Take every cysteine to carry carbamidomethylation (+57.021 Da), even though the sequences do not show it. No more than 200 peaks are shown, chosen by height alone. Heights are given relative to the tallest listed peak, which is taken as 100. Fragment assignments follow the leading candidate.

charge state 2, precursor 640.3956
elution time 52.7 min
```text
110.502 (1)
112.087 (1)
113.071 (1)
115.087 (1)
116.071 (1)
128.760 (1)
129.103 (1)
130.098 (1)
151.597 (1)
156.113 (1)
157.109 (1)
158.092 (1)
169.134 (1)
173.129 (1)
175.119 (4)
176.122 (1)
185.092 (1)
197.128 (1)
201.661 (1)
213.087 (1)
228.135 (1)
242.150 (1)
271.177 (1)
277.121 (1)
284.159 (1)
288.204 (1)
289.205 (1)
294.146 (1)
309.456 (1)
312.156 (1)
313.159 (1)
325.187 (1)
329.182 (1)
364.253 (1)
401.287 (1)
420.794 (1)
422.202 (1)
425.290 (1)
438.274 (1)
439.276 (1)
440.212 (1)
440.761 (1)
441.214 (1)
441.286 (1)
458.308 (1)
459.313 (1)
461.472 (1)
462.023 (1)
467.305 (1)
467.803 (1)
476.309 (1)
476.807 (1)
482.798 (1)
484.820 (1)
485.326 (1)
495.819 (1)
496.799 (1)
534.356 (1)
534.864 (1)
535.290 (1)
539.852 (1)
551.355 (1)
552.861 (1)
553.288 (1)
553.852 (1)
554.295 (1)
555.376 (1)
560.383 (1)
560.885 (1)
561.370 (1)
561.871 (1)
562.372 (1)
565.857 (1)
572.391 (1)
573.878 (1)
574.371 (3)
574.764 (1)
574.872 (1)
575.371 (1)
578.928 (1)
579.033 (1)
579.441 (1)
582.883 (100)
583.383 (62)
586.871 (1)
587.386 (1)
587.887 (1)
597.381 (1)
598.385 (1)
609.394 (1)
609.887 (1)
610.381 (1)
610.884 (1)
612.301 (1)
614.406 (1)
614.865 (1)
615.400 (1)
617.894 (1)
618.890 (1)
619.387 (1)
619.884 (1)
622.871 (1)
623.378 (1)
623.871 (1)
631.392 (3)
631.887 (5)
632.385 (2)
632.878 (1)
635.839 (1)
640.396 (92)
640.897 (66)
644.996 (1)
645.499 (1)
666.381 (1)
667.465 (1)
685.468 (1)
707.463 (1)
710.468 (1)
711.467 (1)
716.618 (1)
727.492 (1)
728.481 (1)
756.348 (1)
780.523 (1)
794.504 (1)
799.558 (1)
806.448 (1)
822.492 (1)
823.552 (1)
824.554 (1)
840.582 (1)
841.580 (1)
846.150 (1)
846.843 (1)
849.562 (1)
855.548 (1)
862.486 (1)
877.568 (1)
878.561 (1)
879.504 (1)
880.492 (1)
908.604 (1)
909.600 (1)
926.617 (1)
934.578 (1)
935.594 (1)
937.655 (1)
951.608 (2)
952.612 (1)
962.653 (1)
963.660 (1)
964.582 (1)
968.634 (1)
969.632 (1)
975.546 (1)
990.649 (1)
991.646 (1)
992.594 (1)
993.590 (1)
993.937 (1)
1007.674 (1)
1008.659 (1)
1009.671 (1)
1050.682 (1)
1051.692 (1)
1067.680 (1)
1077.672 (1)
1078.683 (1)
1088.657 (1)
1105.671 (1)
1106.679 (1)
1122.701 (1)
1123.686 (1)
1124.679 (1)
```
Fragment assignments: immonium R-NH3 112.087 | y1-H2O 157.109 | y1-NH3 158.092 | int. PV-CO 169.134 | y1 175.119 | y1 iso1 176.122 | a2 185.092 | int. PV 197.128 | b2 213.087 | int. VQ 228.135 | int. QL 242.150 | y2-NH3 271.177 | a3 284.159 | y2 288.204 | y2 iso1 289.205 | b3-H2O 294.146 | b3 312.156 | b3 iso1 313.159 | int. PVQ 325.187 | y6++ 364.253 | y3 401.287 | y7++ 420.794 | b4-H2O 422.202 | int. PVQL 438.274 | int. PVQL iso1 439.276 | b4 440.212 | b4 iso1 441.214 | y4-NH3 441.286 | y4 458.308 | y4 iso1 459.313 | y8-NH3++ 476.309 | y8-NH3++ iso1 476.807 | y8++ 484.820 | y8++ iso1 485.326 | b9++ 496.799 | y9++ 534.356 | b5-H2O 535.290 | int. PVQLL 551.355 | b5 553.288 | b5 iso1 554.295 | y10-NH3++ 574.371 | y10-NH3++ iso1 574.872 | y10-NH3++ iso2 575.371 | y10++ 582.883 | y10++ iso1 583.383 | y5-NH3 597.381 | y5-NH3 iso1 598.385 | y5 614.406 | parent-H2O++ 631.392 | parent-NH3++ 631.887 | parent-NH3++ iso1 632.385 | parent++ 640.396 | parent++ iso1 640.897 | b6 666.381 | y6-NH3 710.468 | y6-NH3 iso1 711.467 | y6 727.492 | b7 822.492 | y7-NH3 823.552 | y7-NH3 iso1 824.554 | y7 840.582 | y7 iso1 841.580 | b8-NH3 862.486 | b8 879.504 | y8-NH3 951.608 | y8-NH3 iso1 952.612 | y8 968.634 | y8 iso1 969.632 | b9-NH3 975.546 | b9 992.594 | b9 iso1 993.590 | y9-NH3 1050.682 | y9-NH3 iso1 1051.692 | a10 1077.672 | a10 iso1 1078.683 | b10-NH3 1088.657 | b10 1105.671 | b10 iso1 1106.679
Candidate: DPVQLLRGILR (prob. 90%)
Molecular formula: C57H102N18O15; Share of listed intensity explained: 96%; Bond coverage: 10 of 10

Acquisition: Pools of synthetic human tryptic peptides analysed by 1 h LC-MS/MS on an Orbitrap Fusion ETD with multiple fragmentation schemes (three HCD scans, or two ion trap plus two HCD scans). Experimental condition: run type: standard. Dissociation method: HCD. No biological sample was used; the peptides were synthesised.